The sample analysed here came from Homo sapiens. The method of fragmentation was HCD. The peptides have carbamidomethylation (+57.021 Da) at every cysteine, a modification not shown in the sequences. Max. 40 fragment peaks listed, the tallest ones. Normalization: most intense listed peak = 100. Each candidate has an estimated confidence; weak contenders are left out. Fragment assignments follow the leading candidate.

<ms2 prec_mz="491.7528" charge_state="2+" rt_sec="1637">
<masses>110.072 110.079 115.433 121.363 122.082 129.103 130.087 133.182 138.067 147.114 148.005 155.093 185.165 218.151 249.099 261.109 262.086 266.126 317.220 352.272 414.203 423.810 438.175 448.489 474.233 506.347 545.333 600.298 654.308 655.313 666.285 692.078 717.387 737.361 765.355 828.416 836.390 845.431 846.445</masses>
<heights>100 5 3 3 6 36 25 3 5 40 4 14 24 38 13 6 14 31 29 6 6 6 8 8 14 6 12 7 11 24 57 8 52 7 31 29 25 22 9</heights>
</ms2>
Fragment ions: 110.072 -> immonium H | 129.103 -> y1-H2O | 130.087 -> y1-NH3 | 147.114 -> y1 | 218.151 -> y2 | 249.099 -> b2-NH3 | 266.126 -> b2 | 317.220 -> y3 | 414.203 -> QGDL internal | 438.175 -> b4 | 545.333 -> y5 | 666.285 -> b6 | 717.387 -> y7 | 737.361 -> a7 | 765.355 -> b7 | 828.416 -> y8-NH3 | 836.390 -> b8
Assignment: HQGDLDVAK
ID confidence: 99%
Modified residues: none; Precursor error: +3.1 ppm; Protein's organism: Homo sapiens; Measured neutral mass: 981.491 Da; Order not fixed by the main ion series: H1-Q2, G3-D4, L5-D6